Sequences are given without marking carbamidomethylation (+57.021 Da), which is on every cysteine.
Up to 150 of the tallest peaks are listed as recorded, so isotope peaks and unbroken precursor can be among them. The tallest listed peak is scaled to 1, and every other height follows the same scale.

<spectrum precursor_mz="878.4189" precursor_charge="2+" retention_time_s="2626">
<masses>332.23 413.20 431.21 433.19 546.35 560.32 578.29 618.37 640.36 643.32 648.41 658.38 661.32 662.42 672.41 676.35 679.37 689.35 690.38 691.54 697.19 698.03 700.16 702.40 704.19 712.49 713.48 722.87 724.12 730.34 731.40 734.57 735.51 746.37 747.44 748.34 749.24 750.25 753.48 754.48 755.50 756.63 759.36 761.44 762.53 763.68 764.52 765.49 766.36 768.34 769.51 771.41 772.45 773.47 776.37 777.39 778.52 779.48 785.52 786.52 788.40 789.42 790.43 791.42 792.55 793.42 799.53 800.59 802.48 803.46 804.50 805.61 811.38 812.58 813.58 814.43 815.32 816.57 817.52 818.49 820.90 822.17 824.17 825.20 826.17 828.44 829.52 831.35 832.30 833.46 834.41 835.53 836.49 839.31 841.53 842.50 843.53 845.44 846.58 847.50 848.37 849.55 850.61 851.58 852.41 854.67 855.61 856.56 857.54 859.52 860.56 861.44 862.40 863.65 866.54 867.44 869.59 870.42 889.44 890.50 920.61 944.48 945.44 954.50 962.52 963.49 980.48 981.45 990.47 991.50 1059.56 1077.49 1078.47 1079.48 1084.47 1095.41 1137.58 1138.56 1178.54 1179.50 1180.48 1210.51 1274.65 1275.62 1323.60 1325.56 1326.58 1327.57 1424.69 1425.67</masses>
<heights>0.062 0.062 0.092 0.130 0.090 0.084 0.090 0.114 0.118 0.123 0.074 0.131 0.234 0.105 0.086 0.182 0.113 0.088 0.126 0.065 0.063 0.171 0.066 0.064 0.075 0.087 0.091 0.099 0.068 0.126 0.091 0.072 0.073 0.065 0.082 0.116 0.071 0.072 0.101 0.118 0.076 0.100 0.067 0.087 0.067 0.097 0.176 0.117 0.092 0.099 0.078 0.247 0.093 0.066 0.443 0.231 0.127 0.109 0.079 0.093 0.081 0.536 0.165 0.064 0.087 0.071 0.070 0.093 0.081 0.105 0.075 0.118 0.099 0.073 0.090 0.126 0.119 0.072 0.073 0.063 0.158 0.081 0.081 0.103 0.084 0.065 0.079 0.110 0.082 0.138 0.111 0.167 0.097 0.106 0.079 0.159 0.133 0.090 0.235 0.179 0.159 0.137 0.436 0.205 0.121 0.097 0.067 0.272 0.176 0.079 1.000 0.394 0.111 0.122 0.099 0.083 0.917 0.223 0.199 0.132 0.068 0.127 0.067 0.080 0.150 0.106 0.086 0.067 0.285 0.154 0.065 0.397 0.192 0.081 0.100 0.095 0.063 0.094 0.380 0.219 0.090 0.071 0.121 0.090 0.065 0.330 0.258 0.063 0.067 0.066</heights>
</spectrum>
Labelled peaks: [(433.19, "y(3)"), (546.35, "y(4)"), (776.37, "y(6)"), (889.44, "y(7)"), (990.47, "y(8)"), (1077.49, "y(9)"), (1178.54, "y(10)"), (1325.56, "y(11)"), (332.23, "b(3)"), (431.21, "b(4)"), (578.29, "b(5)"), (679.37, "b(6)"), (980.48, "b(9)"), (1210.51, "b(11)"), (1323.60, "b(12)"), (643.32, "y(5)-H2O"), (759.36, "y(6)-NH3"), (1059.56, "y(9)-H2O"), (413.20, "b(4)-H2O"), (560.32, "b(5)-H2O"), (748.34, "b(7)-H2O"), (962.52, "b(9)-H2O"), (661.32, "y(5) or b(6)-H2O"), (869.59, "precursor-H2O++"), (749.24, "b(7)-H2O 13C"), (777.39, "y(6) 13C"), (890.50, "y(7) 13C"), (963.49, "b(9)-H2O 13C"), (981.45, "b(9) 13C"), (991.50, "y(8) 13C"), (1078.47, "y(9) 13C"), (1179.50, "y(10) 13C"), (1326.58, "y(11) 13C")]
Sequences that fit:
* TTEVFTSTLDDLEER (prob. 0.99)
PTMs: none
Precursor error: +1.3 ppm
Explained intensity: 30%
Backbone bonds with an ion: 9 of 14
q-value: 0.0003
Measured neutral mass: 1754.823 Da

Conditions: Sample conditions: run type: standard; material: synthetic tryptic peptide pool. These are CID spectra acquired on Orbitrap Fusion ETD. Fragment m/z values are accurate only to about 0.5. The sample consists of synthetic peptides.